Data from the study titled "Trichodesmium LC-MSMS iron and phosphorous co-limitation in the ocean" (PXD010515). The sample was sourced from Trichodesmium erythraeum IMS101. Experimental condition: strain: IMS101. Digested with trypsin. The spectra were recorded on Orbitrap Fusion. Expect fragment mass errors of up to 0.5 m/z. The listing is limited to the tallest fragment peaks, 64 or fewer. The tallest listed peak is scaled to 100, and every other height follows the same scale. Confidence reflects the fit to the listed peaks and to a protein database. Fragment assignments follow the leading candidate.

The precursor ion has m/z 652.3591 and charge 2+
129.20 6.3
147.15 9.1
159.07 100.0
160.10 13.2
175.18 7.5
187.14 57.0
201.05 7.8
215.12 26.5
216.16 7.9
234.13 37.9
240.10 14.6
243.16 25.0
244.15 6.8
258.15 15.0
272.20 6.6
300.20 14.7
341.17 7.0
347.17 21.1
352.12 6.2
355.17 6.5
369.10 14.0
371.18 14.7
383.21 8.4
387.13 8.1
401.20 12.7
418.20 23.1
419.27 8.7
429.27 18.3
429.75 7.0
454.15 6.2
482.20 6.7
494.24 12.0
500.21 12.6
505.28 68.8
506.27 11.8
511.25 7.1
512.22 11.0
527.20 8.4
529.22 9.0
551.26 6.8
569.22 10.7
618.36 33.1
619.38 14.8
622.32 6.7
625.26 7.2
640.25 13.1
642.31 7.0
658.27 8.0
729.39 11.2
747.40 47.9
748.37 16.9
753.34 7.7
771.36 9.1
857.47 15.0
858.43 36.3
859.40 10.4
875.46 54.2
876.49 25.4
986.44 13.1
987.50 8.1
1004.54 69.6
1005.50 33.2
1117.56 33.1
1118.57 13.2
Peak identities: y1+ 147.15, y2+ 234.13, y3+ 347.17, y4+ 418.20, y5+ 505.28, y6+ 618.36, y7+ 747.40, y8+ 875.46, y9+ 1004.54, y10+ 1117.56, b2+ 187.14, b3+ 300.20, b4+ 429.27, y1-H2O+ 129.20, y7-H2O+ 729.39, y8-H2O+ 857.47, a2+ 159.07, a3+ 272.20, a5+ 529.22, a7+ 771.36, a4+ or y4-NH3+ 401.20, y8-NH3+ or a8+ 858.43, y4+ isotope 419.27, y5+ isotope 506.27, y6+ isotope 619.38, y7+ isotope 748.37, y8+ isotope 876.49, y9+ isotope 1005.50, y10+ isotope 1118.57
Candidate: SVIEQEISAISK 0.99
Modified residues: none; Molecular formula: C56H98N14O21; Calculated monoisotopic mass: 1302.7031 Da; Explained intensity: 69%; Cleavages seen: 10 of 11; From protein: KpsF/GutQ family protein (Tery_3105, Q10ZT6); Precursor neutral mass: 1302.704 Da; Order not fixed by the main ion series: S1-V2